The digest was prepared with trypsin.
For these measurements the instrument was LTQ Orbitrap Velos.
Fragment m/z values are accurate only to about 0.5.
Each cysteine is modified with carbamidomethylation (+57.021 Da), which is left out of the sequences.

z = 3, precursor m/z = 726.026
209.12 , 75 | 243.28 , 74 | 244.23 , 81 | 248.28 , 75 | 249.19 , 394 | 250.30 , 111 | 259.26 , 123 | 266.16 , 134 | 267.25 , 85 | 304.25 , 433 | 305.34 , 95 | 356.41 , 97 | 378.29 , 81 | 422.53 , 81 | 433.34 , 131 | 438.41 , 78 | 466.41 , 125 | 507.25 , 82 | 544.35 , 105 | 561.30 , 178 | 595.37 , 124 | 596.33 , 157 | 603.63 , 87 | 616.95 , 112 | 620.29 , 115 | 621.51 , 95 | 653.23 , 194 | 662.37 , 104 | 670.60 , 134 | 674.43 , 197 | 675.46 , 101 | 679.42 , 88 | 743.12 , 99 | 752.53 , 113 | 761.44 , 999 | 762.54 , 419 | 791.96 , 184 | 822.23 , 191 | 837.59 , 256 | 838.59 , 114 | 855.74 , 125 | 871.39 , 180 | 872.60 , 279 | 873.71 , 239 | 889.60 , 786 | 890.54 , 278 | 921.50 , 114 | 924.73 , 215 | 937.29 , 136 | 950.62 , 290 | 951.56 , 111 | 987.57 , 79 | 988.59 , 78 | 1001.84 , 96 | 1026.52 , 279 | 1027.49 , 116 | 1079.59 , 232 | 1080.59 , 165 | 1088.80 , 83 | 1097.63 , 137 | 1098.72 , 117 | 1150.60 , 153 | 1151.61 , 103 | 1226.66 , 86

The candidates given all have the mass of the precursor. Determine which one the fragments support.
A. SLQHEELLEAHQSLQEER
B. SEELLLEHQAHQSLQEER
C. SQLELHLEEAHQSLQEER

A

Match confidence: 0.99
Matched peaks: 304.25 y2, 433.34 y3, 438.41 a4, 466.41 b4, 544.35 y4-17, 561.30 y4, 595.37 b5, 670.60 y11^2+, 674.43 y5, 675.46 y5 M+1, 743.12 b13-18^2+, 761.44 y6, 762.54 y6 M+1, 837.59 b7, 838.59 b7 M+1, 872.60 b15^2+, 889.60 y7, 890.54 y7 M+1, 924.73 y15^2+, 937.29 b16^2+, 950.62 b8, 951.56 b8 M+1, 1001.84 b17^2+, 1026.52 y8, 1027.49 y8 M+1, 1079.59 b9, 1080.59 b9 M+1, 1097.63 y9, 1098.72 y9 M+1, 1150.60 b10, 1151.61 b10 M+1, 1226.66 y10